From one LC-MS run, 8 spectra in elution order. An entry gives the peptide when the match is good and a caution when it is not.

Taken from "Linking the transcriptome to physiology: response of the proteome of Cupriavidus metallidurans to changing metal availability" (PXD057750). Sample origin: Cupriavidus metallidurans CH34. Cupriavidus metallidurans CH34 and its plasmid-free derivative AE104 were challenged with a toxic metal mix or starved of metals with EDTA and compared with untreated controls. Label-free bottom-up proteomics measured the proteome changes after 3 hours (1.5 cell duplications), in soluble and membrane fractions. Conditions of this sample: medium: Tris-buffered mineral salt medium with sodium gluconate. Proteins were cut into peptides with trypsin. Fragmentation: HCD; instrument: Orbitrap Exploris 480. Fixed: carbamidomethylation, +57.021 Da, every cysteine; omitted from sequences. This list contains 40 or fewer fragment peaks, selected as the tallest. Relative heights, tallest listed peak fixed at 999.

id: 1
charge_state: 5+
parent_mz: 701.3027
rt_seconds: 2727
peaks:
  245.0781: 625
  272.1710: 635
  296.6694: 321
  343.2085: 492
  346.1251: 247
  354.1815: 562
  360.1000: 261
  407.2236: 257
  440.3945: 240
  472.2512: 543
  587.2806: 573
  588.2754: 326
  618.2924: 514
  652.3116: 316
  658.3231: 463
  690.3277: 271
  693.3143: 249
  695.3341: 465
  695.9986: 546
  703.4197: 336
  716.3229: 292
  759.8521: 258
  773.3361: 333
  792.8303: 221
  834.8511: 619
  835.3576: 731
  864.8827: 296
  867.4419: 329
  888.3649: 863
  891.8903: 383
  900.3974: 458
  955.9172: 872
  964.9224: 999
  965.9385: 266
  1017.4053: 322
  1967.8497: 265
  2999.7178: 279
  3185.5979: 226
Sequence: EATSEEVEHGHAHGASGIEVVDEDEDGEDEAPR - probable
Interpreted peaks:
ion	m/z
internal-DE	245.0781
y(2)	272.1710
y(3)	343.2085
internal-SEE	346.1251
internal-DED	360.1000
y(4)	472.2512
y(5)	587.2806
y(6)	716.3229
y(7)	773.3361
b(17)-H2O^2	834.8511
b(17)-H2O^2 iso1	835.3576
y(8)	888.3649
b(18)^2	900.3974
b(19)-H2O^2	955.9172
b(19)^2	964.9224
y(9)	1017.4053

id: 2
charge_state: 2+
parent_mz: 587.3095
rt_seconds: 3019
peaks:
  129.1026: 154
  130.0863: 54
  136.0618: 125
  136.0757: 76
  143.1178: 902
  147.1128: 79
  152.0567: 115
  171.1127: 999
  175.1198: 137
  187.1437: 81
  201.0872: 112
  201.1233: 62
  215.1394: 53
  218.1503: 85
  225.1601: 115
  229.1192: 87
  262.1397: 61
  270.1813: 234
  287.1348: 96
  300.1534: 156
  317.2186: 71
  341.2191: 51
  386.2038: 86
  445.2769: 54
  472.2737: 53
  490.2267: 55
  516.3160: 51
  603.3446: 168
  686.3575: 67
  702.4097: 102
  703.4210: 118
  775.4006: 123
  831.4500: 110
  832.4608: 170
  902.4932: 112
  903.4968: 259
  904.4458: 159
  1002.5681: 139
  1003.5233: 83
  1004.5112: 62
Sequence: AVVEATLGEER - secure
Interpreted peaks:
ion	m/z
a(2)	143.1178
b(2)	171.1127
y(1)	175.1198
internal-TL-CO	187.1437
internal-EA	201.0872
internal-VE-CO	201.1233
internal-TL	215.1394
internal-VE	229.1192
b(3)	270.1813
y(2)-NH3	287.1348
y(4)	490.2267
y(6)-H2O	686.3575
y(7)	775.4006
y(8)	904.4458
y(9)	1003.5233

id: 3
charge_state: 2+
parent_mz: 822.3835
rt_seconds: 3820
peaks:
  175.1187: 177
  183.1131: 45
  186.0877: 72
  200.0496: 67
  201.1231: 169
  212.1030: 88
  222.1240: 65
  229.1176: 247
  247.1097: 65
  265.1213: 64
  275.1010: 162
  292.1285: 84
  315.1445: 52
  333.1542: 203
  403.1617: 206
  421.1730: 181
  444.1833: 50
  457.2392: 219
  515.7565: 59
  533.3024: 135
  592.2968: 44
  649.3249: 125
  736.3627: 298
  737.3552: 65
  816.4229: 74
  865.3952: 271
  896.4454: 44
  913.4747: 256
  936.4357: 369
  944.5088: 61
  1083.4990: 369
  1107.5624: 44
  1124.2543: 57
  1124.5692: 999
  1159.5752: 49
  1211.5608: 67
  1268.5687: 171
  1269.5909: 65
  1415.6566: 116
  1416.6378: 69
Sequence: VEFGQFAESGTGSATR - secure
Interpreted peaks:
ion	m/z
y(1)	175.1187
internal-GQ	186.0877
a(2)	201.1231
b(2)	229.1176
internal-FGQ	333.1542
y(6)	592.2968
y(7)	649.3249
y(8)	736.3627
y(9)	865.3952
y(10)	936.4357
y(11)	1083.4990
y(12)	1211.5608
y(13)	1268.5687
y(14)	1415.6566
Probably co-isolated: EYQVPNPPADASSIR/2 at m/z 822.40, with b(3) 421.1730, y(5) 533.3024, y(8) 816.4229, y(9) 913.4747, y(11) 1124.5692

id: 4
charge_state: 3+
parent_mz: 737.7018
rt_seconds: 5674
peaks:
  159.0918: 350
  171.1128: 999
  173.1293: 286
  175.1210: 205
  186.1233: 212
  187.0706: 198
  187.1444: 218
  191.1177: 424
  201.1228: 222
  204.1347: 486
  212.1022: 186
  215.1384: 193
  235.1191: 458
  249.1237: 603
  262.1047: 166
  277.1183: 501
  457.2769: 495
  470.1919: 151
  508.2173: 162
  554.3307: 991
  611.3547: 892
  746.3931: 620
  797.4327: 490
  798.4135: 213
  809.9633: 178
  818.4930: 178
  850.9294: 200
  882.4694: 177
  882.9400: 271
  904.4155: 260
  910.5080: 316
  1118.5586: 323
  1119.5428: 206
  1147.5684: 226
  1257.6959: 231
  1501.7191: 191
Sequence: VAFESGEPHSM(+15.99)ILWGPPGVGK - probable
Interpreted peaks:
ion	m/z
W immonium	159.0918
b(2)	171.1128
y(2)-H2O	186.1233
internal-GE	187.0706
y(2)	204.1347
internal-PH	235.1191
internal-FE-CO	249.1237
internal-FE	277.1183
y(5)	457.2769
y(6)	554.3307
y(7)	611.3547
y(14)^2	746.3931
y(8)	797.4327
y(17)^2	882.9400
y(9)	910.5080

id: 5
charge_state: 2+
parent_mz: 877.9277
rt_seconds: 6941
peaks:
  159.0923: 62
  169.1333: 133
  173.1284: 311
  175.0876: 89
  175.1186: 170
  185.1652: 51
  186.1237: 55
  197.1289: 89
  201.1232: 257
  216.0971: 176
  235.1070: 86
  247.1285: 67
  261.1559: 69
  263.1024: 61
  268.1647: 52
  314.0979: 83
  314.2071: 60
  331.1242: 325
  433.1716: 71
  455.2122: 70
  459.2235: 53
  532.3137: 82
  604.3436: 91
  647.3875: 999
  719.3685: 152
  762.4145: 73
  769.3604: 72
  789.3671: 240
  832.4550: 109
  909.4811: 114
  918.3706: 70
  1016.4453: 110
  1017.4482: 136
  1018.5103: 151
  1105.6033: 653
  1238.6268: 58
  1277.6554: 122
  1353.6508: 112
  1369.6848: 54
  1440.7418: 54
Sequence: TNDFGDPVFDPYVIR - probable
Interpreted peaks:
ion	m/z
internal-PV-CO	169.1333
y(1)	175.1186
internal-PV	197.1289
b(2)	216.0971
internal-DF-CO	235.1070
internal-DF	263.1024
b(3)-NH3	314.0979
b(3)	331.1242
internal-DPVF	459.2235
y(5)	647.3875
y(6)	762.4145
y(7)	909.4811
y(9)	1105.6033
y(11)	1277.6554

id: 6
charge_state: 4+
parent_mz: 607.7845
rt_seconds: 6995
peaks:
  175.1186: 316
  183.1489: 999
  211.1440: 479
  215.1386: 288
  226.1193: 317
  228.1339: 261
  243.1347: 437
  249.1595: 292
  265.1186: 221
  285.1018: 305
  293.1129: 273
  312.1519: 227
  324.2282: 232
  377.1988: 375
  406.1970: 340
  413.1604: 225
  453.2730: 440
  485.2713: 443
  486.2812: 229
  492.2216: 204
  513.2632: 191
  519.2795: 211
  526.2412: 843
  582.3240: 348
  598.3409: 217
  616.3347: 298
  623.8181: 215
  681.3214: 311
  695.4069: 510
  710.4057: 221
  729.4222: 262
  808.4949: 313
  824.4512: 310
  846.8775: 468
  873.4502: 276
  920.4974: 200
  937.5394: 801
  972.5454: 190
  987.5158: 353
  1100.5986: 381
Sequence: M(+15.99)HAGIPLTDDDRWPWLDAM(+15.99)R - outside chance / M(+15.99)HAGIPLTDDDRW(+15.99)PWLDAMR - outside chance / M(+15.99)HAGIPLTDDDRWPW(+15.99)LDAMR - outside chance
Interpreted peaks, taking the likeliest candidate:
ion	m/z
y(1)	175.1186
b(2)	285.1018
b(6)^2	312.1519
internal-IPL	324.2282
b(4)	413.1604
b(5)	526.2412
y(9)^2	623.8181
y(10)^2	681.3214
y(13)^2	846.8775

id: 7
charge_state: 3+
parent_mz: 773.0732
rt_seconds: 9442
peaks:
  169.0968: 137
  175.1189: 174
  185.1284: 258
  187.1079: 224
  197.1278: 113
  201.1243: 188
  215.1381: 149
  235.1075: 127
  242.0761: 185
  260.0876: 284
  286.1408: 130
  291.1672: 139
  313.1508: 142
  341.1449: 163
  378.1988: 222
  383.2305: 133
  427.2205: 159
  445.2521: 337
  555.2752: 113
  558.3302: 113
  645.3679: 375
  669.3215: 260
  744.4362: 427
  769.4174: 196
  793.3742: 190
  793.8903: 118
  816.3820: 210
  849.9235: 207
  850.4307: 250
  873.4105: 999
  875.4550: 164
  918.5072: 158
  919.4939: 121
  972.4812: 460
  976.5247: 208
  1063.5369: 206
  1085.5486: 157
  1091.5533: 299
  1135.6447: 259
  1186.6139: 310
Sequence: LAVSGAGAAAIACLDTMVSLGVNR - probable
Interpreted peaks:
ion	m/z
y(1)	175.1189
b(2)	185.1284
y(4)	445.2521
y(5)	558.3302
y(6)	645.3679
y(7)	744.4362
b(10)	769.4174
y(9)	976.5247
y(10)	1091.5533
y(11)-H2O	1186.6139
Probably co-isolated: GDSVTLVGFGSFSSGK/2 at m/z 772.88, with b(3) 260.0876, y(3) 291.1672, y(4) 378.1988, y(7) 669.3215, y(9) 873.4105, y(10) 972.4812

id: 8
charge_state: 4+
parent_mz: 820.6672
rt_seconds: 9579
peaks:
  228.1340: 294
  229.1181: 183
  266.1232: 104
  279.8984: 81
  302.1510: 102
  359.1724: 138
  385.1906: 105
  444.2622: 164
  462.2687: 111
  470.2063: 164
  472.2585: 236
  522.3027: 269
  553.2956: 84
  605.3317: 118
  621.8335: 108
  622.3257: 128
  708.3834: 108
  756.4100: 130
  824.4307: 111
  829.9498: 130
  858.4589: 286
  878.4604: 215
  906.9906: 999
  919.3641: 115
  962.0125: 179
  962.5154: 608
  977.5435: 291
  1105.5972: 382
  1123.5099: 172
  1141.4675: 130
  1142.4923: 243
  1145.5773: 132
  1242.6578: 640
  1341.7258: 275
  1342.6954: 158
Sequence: WGMQAFDTFGVVQPGFGIVHQVNLEYLAR - probable
Interpreted peaks:
ion	m/z
internal-VQ	228.1340
internal-HQ	266.1232
internal-PGF	302.1510
internal-PGFG	359.1724
y(4)	522.3027
y(9)^2	553.2956
y(10)^2	621.8335
y(13)^2	756.4100
y(14)^2	829.9498
y(15)^2	858.4589
y(7)	878.4604
y(16)^2	906.9906
b(8)-H2O	919.3641
y(17)-H2O^2	962.0125
y(17)-NH3^2	962.5154
y(8)	977.5435
y(9)	1105.5972
b(10)	1141.4675
y(10)	1242.6578
y(11)	1341.7258